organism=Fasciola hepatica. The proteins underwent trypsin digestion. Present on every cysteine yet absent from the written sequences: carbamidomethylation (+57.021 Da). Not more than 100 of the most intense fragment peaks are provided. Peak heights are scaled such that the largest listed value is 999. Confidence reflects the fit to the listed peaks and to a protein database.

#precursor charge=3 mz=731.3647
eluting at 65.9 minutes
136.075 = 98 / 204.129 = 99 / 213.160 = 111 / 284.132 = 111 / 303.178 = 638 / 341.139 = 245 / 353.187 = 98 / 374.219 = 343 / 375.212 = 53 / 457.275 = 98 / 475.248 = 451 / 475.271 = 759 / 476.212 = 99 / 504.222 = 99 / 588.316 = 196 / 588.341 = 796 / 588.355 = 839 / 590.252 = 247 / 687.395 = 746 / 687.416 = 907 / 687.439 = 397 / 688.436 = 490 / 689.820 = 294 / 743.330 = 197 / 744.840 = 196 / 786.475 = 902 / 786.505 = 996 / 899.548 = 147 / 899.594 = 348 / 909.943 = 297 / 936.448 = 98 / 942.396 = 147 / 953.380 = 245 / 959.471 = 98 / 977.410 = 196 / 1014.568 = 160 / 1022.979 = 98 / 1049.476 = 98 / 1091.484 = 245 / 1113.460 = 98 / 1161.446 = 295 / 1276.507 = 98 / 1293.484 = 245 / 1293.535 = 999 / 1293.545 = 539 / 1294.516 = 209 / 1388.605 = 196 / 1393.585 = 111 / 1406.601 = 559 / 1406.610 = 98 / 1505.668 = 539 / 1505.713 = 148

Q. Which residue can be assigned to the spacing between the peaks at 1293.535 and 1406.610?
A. Gap of 113.075 observed, consistent with residue mass 113.084 for leucine or isoleucine (L/I).

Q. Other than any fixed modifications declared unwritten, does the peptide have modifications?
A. No modifications to list.

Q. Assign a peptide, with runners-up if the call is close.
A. GGPEYKESENSDIVVITAGAR - very strong, 99%

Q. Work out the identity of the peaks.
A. y_3 = 303.178; y_4 = 374.219; y_5 = 475.271; y_6 = 588.341; y_7 = 687.416; y_8 = 786.475; b_4 = 341.139; b_9 = 977.410; b_10 = 1091.484; b_12 = 1293.535; b_13 = 1406.610; b_14 = 1505.668; b_17^2 = 909.943; b_7-18 = 743.330; b_12-17 = 1276.507; b_13-18 = 1388.605; b_14-17^2 = 744.840; b_18-18^2 = 936.448; int(IV) = 213.160; imm(Y) = 136.075

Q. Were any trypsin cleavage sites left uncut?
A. The sequence shows 1: after K6.